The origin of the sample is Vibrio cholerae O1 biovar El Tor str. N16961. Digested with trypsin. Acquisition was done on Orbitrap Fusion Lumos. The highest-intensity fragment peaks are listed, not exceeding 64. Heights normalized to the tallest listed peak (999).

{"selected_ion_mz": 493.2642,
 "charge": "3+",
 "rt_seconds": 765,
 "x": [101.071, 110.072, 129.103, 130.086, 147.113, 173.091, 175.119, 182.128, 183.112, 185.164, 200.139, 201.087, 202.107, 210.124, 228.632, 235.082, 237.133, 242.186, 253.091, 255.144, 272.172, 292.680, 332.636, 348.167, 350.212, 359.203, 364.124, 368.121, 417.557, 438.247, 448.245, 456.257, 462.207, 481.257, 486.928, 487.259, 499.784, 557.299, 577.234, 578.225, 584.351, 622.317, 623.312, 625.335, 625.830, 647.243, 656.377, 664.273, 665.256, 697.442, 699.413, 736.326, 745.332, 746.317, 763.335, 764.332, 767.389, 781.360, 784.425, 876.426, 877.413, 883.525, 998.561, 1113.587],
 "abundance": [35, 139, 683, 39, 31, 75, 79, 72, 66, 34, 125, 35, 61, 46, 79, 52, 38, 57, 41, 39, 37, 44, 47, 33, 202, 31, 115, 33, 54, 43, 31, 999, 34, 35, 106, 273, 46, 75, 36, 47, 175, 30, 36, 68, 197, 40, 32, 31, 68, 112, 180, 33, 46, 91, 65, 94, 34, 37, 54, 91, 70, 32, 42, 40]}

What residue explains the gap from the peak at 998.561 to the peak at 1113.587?
Observed difference: 115.026. Matching residue: aspartate (D). Residue mass: 115.027.

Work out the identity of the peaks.
175.119 is y1 +R, 272.172 is y2 +P, 359.203 is y3 +S, 456.257 is y4 +P, 228.632 is y4²⁺, 584.351 is y5 +K, 292.680 is y5²⁺, 998.561 is y9, 499.784 is y9²⁺, 1113.587 is y10 +D, 557.299 is y10²⁺, 625.830 is y11²⁺ +H, 417.557 is y11³⁺, 255.144 is y2-NH3, 438.247 is y4-H2O, 210.124 is b2-H2O, 348.167 is b3-NH3, 462.207 is b4-H2O, 577.234 is b5-H2O, 578.225 is b5-NH3, 664.273 is b6-H2O, 665.256 is b6-NH3, 332.636 is b6-H2O²⁺, 763.335 is b7-H2O, 876.426 is b8-H2O, 877.413 is b8-NH3, 101.071 is a1, 200.139 is a2, 487.259 is parent-H2O³⁺, 237.133 is int. VH, 242.186 is int. LK, 253.091 is int. HD, 368.121 is int. HDN[+0.9840], 110.072 is immonium H

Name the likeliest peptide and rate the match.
{"QVHDN[+0.9840]SVLKPSPR": "99%"}